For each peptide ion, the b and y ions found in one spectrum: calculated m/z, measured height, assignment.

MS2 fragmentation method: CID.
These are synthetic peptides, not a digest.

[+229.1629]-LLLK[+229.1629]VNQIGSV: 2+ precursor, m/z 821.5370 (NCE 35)
343.25 : 224 (b1)
456.34 : 259 (b2)
503.28 : 17 (y5)
513.38 : 69 (b5(2+))
569.42 : 138 (b3)
570.40 : 190 (b6(2+))
593.87 : 17 (y9(2+))
617.33 : 86 (y6)
634.43 : 1000 (b7(2+))
690.97 : 793 (b8(2+))
716.39 : 17 (y7)
719.48 : 517 (b9(2+))
763.00 : 793 (b10(2+))
926.68 : 121 (b4)
1025.75 : 86 (b5)
1073.65 : 103 (y8)
1139.79 : 86 (b6)
1186.74 : 86 (y9)
1267.85 : 17 (b7)
1299.82 : 69 (y10)

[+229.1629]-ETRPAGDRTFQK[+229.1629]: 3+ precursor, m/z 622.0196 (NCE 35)
308.68 : 23 (b3(2+))
357.21 : 23 (b4(2+))
359.21 : 115 (b1)
376.28 : 126 (y1)
421.24 : 11 (b6(2+))
454.78 : 1000 (y5(2+))
460.26 : 46 (b2)
478.75 : 379 (b7(2+))
504.33 : 149 (y2)
512.29 : 46 (y6(2+))
540.80 : 46 (y7(2+))
556.80 : 241 (b8(2+))
576.32 : 287 (y8(2+))
607.33 : 781 (b9(2+))
624.85 : 46 (y9(2+))
651.40 : 103 (y3)
702.90 : 23 (y10(2+))
744.89 : 241 (b11(2+))
752.45 : 138 (y4)
753.42 : 368 (y11(2+))
784.45 : 11 (b5)
841.47 : 11 (b6)
908.55 : 115 (y5)
956.50 : 333 (b7)

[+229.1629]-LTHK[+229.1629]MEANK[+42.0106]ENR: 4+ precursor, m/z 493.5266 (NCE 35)
175.12 : 30 (y1)
209.61 : 10 (y3(2+))
234.79 : 20 (y5(3+))
258.47 : 20 (y6(3+))
289.16 : 180 (y2)
291.18 : 240 (b3(2+))
294.66 : 50 (y4(2+))
301.48 : 20 (y7(3+))
313.54 : 680 (b4(3+))
343.25 : 50 (b1)
345.16 : 70 (y8(3+))
351.68 : 70 (y5(2+))
357.22 : 260 (b5(3+))
387.20 : 260 (y6(2+))
400.24 : 1000 (b6(3+))
418.20 : 320 (y3)
423.92 : 810 (b7(3+))
444.30 : 390 (b2)
451.72 : 30 (y7(2+))
461.93 : 350 (b8(3+))
464.25 : 60 (y9(3+))
469.81 : 470 (b4(2+))
509.93 : 140 (y10(3+))
517.24 : 30 (y8(2+))
518.63 : 400 (b9(3+))
535.33 : 710 (b5(2+))
543.62 : 30 (y11(3+))
561.65 : 180 (b10(3+))
581.36 : 50 (b3)
588.31 : 220 (y4)
599.66 : 30 (b11(3+))
599.85 : 260 (b6(2+))
635.37 : 230 (b7(2+))
692.39 : 210 (b8(2+))
695.87 : 90 (y9(2+))
702.35 : 290 (y5)
773.39 : 190 (y6)
777.45 : 20 (b9(2+))
902.43 : 60 (y7)
938.62 : 10 (b4)
1033.47 : 40 (y8)

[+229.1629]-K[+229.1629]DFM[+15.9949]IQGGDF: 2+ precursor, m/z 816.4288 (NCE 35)
523.21 : 90 (y5)
555.33 : 90 (b5(2+))
587.43 : 350 (b1)
619.35 : 380 (b6(2+))
636.30 : 40 (y6)
647.87 : 120 (b7(2+))
676.38 : 110 (b8(2+))
702.46 : 650 (b2)
733.89 : 1000 (b9(2+))
849.52 : 40 (b3)
930.40 : 80 (y8)
996.56 : 60 (b4)
1045.43 : 60 (y9)
1109.64 : 90 (b5)
1237.70 : 20 (b6)

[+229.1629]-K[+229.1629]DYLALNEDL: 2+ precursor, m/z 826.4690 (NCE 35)
490.21 : 130 (y4)
525.32 : 130 (b5(2+))
581.87 : 190 (b6(2+))
587.43 : 30 (b1)
603.30 : 10 (y5)
638.89 : 270 (b7(2+))
674.34 : 10 (y6)
702.46 : 170 (b2)
703.41 : 410 (b8(2+))
760.92 : 1000 (b9(2+))
787.42 : 50 (y7)
865.52 : 30 (b3)
950.48 : 50 (y8)
978.60 : 70 (b4)
1049.64 : 70 (b5)
1162.72 : 70 (b6)
1276.77 : 10 (b7)

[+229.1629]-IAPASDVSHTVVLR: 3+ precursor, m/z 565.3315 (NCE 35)
175.12 : 100 (y1)
288.20 : 110 (y2)
294.20 : 10 (y5(2+))
343.25 : 70 (b1)
362.73 : 250 (y6(2+))
387.27 : 140 (y3)
406.24 : 160 (y7(2+))
414.29 : 300 (b2)
455.78 : 330 (y8(2+))
486.34 : 450 (y4)
511.34 : 30 (b3)
513.29 : 80 (y9(2+))
554.30 : 260 (b9(2+))
556.81 : 100 (y10(2+))
582.38 : 260 (b4)
587.39 : 680 (y5)
592.33 : 30 (y11(2+))
604.83 : 330 (b10(2+))
640.85 : 80 (y12(2+))
654.36 : 80 (b11(2+))
669.41 : 110 (b5)
676.37 : 160 (y13(2+))
703.90 : 320 (b12(2+))
724.45 : 460 (y6)
760.44 : 130 (b13(2+))
784.44 : 1000 (b6)
811.48 : 450 (y7)
883.51 : 230 (b7)
910.55 : 50 (y8)
970.54 : 290 (b8)
1025.57 : 20 (y9)
1112.61 : 10 (y10)

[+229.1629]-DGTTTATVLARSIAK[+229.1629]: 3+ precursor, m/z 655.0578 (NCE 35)
324.22 : 20 (y4(2+))
345.20 : 184 (b1)
376.28 : 286 (y1)
402.22 : 61 (b2)
437.79 : 41 (y6(2+))
447.31 : 408 (y2)
494.33 : 61 (y7(2+))
503.27 : 61 (b3)
543.86 : 41 (y8(2+))
560.40 : 204 (y3)
594.39 : 61 (y9(2+))
604.31 : 102 (b4)
629.91 : 102 (y10(2+))
647.43 : 326 (y4)
658.87 : 143 (b11(2+))
680.43 : 82 (y11(2+))
702.39 : 122 (b12(2+))
705.36 : 82 (b5)
730.95 : 204 (y12(2+))
758.93 : 122 (b13(2+))
776.40 : 122 (b6)
781.48 : 224 (y13(2+))
794.45 : 143 (b14(2+))
803.53 : 347 (y5)
809.99 : 1000 (y14(2+))
874.57 : 61 (y6)
877.45 : 163 (b7)
976.51 : 163 (b8)
987.65 : 41 (y7)
1086.72 : 41 (y8)
1089.60 : 82 (b9)
1160.64 : 41 (b10)
1187.77 : 20 (y9)

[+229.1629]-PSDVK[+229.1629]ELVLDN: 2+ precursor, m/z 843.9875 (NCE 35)
414.26 : 10 (b2)
493.31 : 20 (b5(2+))
529.28 : 260 (b3)
530.32 : 30 (y7(2+))
557.83 : 100 (b6(2+))
573.32 : 10 (y5)
614.37 : 170 (b7(2+))
628.35 : 20 (b4)
663.91 : 490 (b8(2+))
702.37 : 10 (y6)
720.45 : 300 (b9(2+))
777.96 : 1000 (b10(2+))
985.61 : 20 (b5)
1059.62 : 20 (y7)
1114.65 : 20 (b6)
1158.69 : 130 (y8)
1227.73 : 10 (b7)
1326.80 : 10 (b8)